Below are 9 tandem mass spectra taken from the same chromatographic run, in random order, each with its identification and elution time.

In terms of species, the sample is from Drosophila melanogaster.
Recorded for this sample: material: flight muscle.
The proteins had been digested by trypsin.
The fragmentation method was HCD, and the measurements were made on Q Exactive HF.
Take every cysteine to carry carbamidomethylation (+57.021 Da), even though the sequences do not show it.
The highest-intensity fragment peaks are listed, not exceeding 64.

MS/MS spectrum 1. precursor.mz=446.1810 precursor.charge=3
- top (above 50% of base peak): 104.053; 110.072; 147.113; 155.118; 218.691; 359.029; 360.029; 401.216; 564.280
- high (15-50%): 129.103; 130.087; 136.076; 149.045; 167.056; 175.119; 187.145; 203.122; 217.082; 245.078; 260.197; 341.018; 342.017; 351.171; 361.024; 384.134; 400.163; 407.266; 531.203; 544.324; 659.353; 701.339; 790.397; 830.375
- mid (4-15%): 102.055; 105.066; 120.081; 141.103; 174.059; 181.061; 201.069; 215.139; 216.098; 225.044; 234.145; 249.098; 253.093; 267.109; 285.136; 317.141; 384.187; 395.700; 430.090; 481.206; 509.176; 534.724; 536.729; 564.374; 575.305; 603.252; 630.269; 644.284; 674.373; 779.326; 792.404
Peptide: MDEMEHYPER (99%)
Explained peaks: 175.119 y(1) | 401.216 y(3) | 564.280 y(4) | 701.339 y(5) | 351.171 y(5)²⁺ | 830.375 y(6) | 481.206 y(7)²⁺ | 603.252 y(9)²⁺ | 384.187 y(3)-NH3 | 536.729 y(8)-H2O²⁺ | 102.055 imm. E | 104.053 imm. M | 110.072 imm. H | 136.076 imm. Y
Looks chimeric with: VMDHFIK (2+), giving 147.113 y(1) | 260.197 y(2) | 407.266 y(3) | 544.324 y(4) | 630.269 b(5) | 659.353 y(5) | 790.397 y(6)
Retention time: 35.6 min

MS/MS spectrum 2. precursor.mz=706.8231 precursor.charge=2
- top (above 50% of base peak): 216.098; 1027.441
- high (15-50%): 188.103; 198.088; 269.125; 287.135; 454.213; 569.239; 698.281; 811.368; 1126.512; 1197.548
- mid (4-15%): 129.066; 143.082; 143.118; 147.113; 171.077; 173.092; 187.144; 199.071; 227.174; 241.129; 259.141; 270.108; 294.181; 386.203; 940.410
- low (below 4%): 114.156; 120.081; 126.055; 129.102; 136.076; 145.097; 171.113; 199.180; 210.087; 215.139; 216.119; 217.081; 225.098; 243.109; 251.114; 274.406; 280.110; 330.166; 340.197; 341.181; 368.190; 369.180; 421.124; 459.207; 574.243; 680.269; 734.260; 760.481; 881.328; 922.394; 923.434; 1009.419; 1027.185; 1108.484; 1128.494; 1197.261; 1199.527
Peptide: NTAVSELEDCFK (99%)
Explained peaks: 147.113 y(1) | 294.181 y(2) | 454.213 y(3) | 569.239 y(4) | 698.281 y(5) | 811.368 y(6) | 940.410 y(7) | 1027.441 y(8) | 1126.512 y(9) | 1197.548 y(10) | 216.098 b(2) | 287.135 b(3) | 386.203 b(4) | 129.102 y(1)-H2O | 680.269 y(5)-H2O | 922.394 y(7)-H2O | 198.088 b(2)-H2O | 199.071 b(2)-NH3 | 269.125 b(3)-H2O | 270.108 b(3)-NH3 | 368.190 b(4)-H2O | 369.180 b(4)-NH3 | 188.103 a(2) | 259.141 a(3) | 143.118 internal AV-CO | 145.097 internal TA-CO | 171.113 internal AV | 173.092 internal TA | 217.081 internal SE | 330.166 internal SEL | 459.207 internal SELE | 120.081 imm. F
Retention time: 57.2 min

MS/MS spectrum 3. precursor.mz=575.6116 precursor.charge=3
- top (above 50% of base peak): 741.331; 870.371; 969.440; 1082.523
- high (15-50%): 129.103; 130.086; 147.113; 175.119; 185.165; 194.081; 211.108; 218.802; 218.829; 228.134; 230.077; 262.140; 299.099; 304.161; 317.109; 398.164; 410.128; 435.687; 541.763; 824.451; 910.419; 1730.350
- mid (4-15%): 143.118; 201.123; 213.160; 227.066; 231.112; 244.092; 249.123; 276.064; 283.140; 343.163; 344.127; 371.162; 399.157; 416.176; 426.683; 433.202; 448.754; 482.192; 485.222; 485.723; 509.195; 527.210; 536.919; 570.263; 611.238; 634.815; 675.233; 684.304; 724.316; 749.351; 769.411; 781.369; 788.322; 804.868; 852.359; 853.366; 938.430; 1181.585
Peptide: VQDNSVLVEGNHEER (99%)
Explained peaks: 175.119 y(1) | 304.161 y(2) | 433.202 y(3) | 570.263 y(4) | 684.304 y(5) | 741.331 y(6) | 371.162 y(6)²⁺ | 870.371 y(7) | 435.687 y(7)²⁺ | 969.440 y(8) | 485.222 y(8)²⁺ | 1082.523 y(9) | 541.763 y(9)²⁺ | 1181.585 y(10) | 634.815 y(11)²⁺ | 749.351 y(13)²⁺ | 228.134 b(2) | 343.163 b(3) | 416.176 y(3)-NH3 | 852.359 y(7)-H2O | 426.683 y(7)-H2O²⁺ | 804.868 y(14)-NH3²⁺ | 211.108 b(2)-NH3 | 527.210 b(5)-NH3 | 185.165 internal VL-CO | 213.160 internal VL | 230.077 internal DN | 244.092 internal QD | 299.099 internal DNS-H2O | 317.109 internal DNS | 485.723 y(8)²⁺ isotope | 853.366 y(7)-H2O isotope
Retention time: 35.4 min

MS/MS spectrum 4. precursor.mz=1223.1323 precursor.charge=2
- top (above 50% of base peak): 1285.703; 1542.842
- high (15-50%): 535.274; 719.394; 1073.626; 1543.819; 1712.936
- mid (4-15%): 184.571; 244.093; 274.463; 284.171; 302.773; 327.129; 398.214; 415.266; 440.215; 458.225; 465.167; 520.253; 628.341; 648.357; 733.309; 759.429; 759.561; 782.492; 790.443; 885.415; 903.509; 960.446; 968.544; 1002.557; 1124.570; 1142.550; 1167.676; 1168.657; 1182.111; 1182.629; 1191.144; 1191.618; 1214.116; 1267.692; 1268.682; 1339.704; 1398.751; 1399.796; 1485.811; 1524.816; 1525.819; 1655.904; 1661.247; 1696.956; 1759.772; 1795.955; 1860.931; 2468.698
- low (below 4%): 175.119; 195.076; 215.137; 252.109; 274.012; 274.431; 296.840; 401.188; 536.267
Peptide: DGATLQM[Oxidation]GIGSIPDAVLAALHNHK (99%)
Explained peaks: 284.171 y(2) | 398.214 y(3) | 535.274 y(4) | 648.357 y(5) | 719.394 y(6) | 790.443 y(7) | 903.509 y(8) | 1073.626 y(10) | 1285.703 y(12) | 1485.811 y(14) | 1542.842 y(15) | 1655.904 y(16) | 1712.936 y(17) | 244.093 b(3) | 458.225 b(5) | 733.309 b(7) | 960.446 b(10) | 1267.692 y(12)-H2O | 1268.682 y(12)-NH3 | 1524.816 y(15)-H2O | 1525.819 y(15)-NH3 | 327.129 b(4)-H2O | 440.215 b(5)-H2O | 885.415 b(9)-H2O | 1142.550 b(12)-H2O | 1214.116 prec-H2O²⁺ | 215.137 internal TL | 252.109 internal HN
Retention time: 74.1 min

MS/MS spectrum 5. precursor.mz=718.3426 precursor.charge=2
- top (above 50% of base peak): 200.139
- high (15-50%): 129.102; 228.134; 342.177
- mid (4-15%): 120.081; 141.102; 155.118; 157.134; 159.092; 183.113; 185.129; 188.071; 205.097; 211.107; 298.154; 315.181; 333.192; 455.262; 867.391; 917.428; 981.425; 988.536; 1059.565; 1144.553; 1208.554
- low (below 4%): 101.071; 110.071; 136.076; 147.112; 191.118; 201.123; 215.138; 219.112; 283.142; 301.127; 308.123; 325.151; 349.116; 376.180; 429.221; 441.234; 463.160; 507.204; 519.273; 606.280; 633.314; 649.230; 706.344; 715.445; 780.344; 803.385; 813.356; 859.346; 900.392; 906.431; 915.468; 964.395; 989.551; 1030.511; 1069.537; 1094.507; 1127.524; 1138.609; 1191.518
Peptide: NINLNSM[Oxidation]NWKW (99%)
Explained peaks: 205.097 y(1) | 333.192 y(2) | 519.273 y(3) | 633.314 y(4) | 780.344 y(5) | 867.391 y(6) | 981.425 y(7) | 1094.507 y(8) | 1208.554 y(9) | 228.134 b(2) | 342.177 b(3) | 455.262 b(4) | 315.181 y(2)-H2O | 803.385 y(6)-CH4SO | 917.428 y(7)-CH4SO | 964.395 y(7)-NH3 | 1030.511 y(8)-CH4SO | 1144.553 y(9)-CH4SO | 1191.518 y(9)-NH3 | 211.107 b(2)-NH3 | 325.151 b(3)-NH3 | 900.392 b(8)-NH3 | 200.139 a(2) | 301.127 internal NW | 349.116 internal NSM[Oxidation] | 463.160 internal NSM[Oxidation]N | 159.092 imm. W
Retention time: 60.8 min

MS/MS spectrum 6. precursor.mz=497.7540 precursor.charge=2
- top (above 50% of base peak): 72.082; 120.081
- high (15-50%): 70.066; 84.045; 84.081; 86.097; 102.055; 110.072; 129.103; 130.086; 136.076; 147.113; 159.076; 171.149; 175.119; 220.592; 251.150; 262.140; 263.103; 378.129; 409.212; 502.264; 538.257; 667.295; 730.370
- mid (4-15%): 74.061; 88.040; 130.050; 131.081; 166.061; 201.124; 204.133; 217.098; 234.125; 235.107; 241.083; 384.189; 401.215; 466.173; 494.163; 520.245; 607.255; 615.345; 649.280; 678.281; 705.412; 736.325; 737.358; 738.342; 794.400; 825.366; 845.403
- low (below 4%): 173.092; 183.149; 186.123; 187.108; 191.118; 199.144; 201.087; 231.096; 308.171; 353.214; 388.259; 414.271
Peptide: TGVYCGPLK (95%)
Explained peaks: 147.113 y(1) | 414.271 y(4) | 737.358 y(6) | 159.076 b(2) | 129.103 y(1)-H2O | 130.086 y(1)-NH3 | 74.061 a(1) | 131.081 a(2) | 70.066 imm. P | 72.082 imm. V | 84.081 imm. K-NH3 | 86.097 imm. L/I | 136.076 imm. Y
Retention time: 38.8 min

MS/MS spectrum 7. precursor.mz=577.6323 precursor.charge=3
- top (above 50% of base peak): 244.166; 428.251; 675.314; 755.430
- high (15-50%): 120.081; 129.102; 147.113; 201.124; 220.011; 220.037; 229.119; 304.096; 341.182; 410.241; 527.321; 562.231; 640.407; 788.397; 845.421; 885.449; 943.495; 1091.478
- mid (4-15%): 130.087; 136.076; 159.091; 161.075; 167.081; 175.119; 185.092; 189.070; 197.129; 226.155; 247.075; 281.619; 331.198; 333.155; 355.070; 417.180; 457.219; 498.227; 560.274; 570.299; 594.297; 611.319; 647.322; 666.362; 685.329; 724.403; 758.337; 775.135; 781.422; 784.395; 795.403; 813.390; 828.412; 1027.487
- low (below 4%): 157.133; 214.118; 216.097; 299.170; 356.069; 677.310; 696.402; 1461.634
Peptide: KGM[Oxidation]NDLLGMDLVPSPK (99%)
Explained peaks: 147.113 y(1) | 244.166 y(2) | 331.198 y(3) | 428.251 y(4) | 527.321 y(5) | 640.407 y(6) | 755.430 y(7) | 943.495 y(9) | 333.155 b(3) | 167.081 b(3)²⁺ | 562.231 b(5) | 281.619 b(5)²⁺ | 675.314 b(6) | 788.397 b(7) | 845.421 b(8) | 1091.478 b(10) | 129.102 y(1)-H2O | 130.087 y(1)-NH3 | 226.155 y(2)-H2O | 410.241 y(4)-H2O | 611.319 b(6)-CH4SO | 724.403 b(7)-CH4SO | 781.422 b(8)-CH4SO | 1027.487 b(10)-CH4SO | 647.322 a(6) | 161.075 internal GM-CO | 185.092 internal PS | 189.070 internal GM | 197.129 internal VP | 201.124 internal DL-CO | 229.119 internal DL | 247.075 internal MD | 304.096 internal GMD | 417.180 internal LGMD
Retention time: 57.5 min

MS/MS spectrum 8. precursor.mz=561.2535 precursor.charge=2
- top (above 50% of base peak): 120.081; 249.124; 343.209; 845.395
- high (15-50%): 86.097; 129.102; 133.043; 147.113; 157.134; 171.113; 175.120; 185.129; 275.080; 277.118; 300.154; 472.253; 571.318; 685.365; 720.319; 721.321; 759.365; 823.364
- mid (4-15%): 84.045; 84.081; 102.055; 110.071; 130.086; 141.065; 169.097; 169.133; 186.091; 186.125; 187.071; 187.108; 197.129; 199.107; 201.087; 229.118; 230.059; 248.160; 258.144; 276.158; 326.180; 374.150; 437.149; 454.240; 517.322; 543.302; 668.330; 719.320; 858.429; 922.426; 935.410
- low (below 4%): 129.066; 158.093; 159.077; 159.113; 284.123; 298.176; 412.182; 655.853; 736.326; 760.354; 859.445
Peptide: FECNVEPAR (99%)
Explained peaks: 175.120 y(1) | 343.209 y(3) | 472.253 y(4) | 571.318 y(5) | 685.365 y(6) | 845.395 y(7) | 277.118 b(2) | 437.149 b(3) | 158.093 y(1)-NH3 | 326.180 y(3)-NH3 | 454.240 y(4)-H2O | 668.330 y(6)-NH3 | 249.124 a(2) | 169.097 internal PA | 229.118 internal VE | 275.080 internal CN | 374.150 internal CNV | 84.045 imm. E-H2O | 102.055 imm. E | 120.081 imm. F | 133.043 imm. C(cam)
Looks chimeric with: TPVSEDM[Oxidation]LGR (2+), giving 199.107 b(2) | 298.176 b(3) | 736.326 y(6) | 823.364 y(7) | 922.426 y(8)
Retention time: 35.5 min

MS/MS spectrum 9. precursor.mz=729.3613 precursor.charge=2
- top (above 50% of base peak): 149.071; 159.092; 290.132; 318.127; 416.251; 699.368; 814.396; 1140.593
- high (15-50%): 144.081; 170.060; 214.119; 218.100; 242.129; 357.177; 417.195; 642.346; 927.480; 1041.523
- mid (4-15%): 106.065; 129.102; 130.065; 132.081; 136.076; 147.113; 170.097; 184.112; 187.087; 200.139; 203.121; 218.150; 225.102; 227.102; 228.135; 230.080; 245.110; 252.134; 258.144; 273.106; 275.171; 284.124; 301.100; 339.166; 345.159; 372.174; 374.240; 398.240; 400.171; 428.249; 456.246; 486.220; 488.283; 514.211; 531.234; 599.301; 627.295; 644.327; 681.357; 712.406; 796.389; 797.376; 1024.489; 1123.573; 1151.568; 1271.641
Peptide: WMVNIDGPEPTAK (99%)
Explained peaks: 147.113 y(1) | 218.150 y(2) | 416.251 y(4) | 642.346 y(6) | 699.368 y(7) | 814.396 y(8) | 927.480 y(9) | 1041.523 y(10) | 1140.593 y(11) | 1271.641 y(12) | 318.127 b(2) | 417.195 b(3) | 531.234 b(4) | 644.327 b(5) | 129.102 y(1)-H2O | 200.139 y(2)-H2O | 398.240 y(4)-H2O | 681.357 y(7)-H2O | 796.389 y(8)-H2O | 797.376 y(8)-NH3 | 1024.489 y(10)-NH3 | 1123.573 y(11)-NH3 | 514.211 b(4)-NH3 | 627.295 b(5)-NH3 | 290.132 a(2) | 214.119 internal VN | 227.102 internal PE | 228.135 internal NI | 284.124 internal GPE | 345.159 internal MVN | 159.092 imm. W
Retention time: 55.3 min